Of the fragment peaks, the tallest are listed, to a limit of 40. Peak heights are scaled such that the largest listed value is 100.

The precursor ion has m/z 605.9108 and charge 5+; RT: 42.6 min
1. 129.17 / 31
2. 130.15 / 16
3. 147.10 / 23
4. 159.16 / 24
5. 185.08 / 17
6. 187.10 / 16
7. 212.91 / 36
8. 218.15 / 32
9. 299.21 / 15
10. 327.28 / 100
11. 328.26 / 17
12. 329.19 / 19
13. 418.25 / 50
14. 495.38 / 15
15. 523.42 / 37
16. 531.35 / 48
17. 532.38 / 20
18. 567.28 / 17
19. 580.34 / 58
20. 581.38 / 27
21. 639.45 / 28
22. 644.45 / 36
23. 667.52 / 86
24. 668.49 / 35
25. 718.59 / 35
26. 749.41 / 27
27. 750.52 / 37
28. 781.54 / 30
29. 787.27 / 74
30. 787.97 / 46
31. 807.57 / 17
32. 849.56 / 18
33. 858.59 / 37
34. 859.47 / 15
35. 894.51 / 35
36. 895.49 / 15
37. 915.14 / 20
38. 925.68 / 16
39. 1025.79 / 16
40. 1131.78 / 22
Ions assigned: 147.10 -> y1+ | 218.15 -> y2+ | 418.25 -> y4+ | 531.35 -> y5+ | 644.45 -> y6+ | 925.68 -> y17++ | 1025.79 -> y19++ | 1131.78 -> y21++ | 787.27 -> y22+++ | 327.28 -> b3+ | 212.91 -> b4++ | 523.42 -> b5+ | 580.34 -> b6+ | 667.52 -> b7+ | 329.19 -> y3-H2O+ | 858.59 -> b17-H2O++ | 299.21 -> a3+ | 495.38 -> a5+ | 639.45 -> a7+ | 129.17 -> a1+ or y1-H2O+ | 581.38 -> b6+ 13C | 668.49 -> b7+ 13C
Suggested sequence: RGLPVGSPPDSIVSPHHTSEDSELIAEAK
Confidence: 99%
Alternative assignments: none found
Molecular formula: C130H209N37O46 | Theoretical neutral mass: 3024.5152 Da | Precursor error: +0.8 ppm | Matched intensity: 67% | Bond coverage: 13 of 28 | From protein: Utrophin (Utrn, E9Q6R7) | Taxon: Mus musculus | Observed mass: 3024.518 Da

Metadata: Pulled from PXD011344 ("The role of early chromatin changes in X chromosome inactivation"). Sample: Mus musculus. Nuclear extracts, anti-FLAG M2 magnetic bead IP, on-bead trypsin/LysC digestion, C18 StageTip desalting; nano-LC on 50 cm C18 column, 100 min gradient, Orbitrap Fusion with HCD fragmentation and ion trap MS2; label-free quantification. Enzyme: trypsin. Fragment spectra were generated by HCD and measured on Orbitrap Fusion. Fragment m/z values are accurate only to about 0.5.